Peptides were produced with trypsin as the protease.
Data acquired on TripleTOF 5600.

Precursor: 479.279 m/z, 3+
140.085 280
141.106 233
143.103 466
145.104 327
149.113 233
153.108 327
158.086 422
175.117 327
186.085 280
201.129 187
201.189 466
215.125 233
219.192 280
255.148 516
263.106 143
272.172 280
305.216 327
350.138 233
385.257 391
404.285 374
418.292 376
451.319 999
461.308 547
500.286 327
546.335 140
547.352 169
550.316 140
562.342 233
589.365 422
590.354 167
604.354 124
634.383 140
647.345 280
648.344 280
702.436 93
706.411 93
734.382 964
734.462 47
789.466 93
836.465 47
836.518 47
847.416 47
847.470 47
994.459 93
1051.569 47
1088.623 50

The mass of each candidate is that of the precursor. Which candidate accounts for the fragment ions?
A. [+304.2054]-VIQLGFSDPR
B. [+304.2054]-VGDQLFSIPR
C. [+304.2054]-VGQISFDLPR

Candidate C.

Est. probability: 99%
Explained peaks: y1 175.12 | y2-NH3 255.15 | y2 272.17 | int. SFD 350.14 | y3 385.26 | b1 404.29 | b2 461.31 | y4 500.29 | b3 589.37 | y5 647.35 | b4 702.44 | y6 734.38 | b5 789.47 | y7 847.47 | b7 1051.57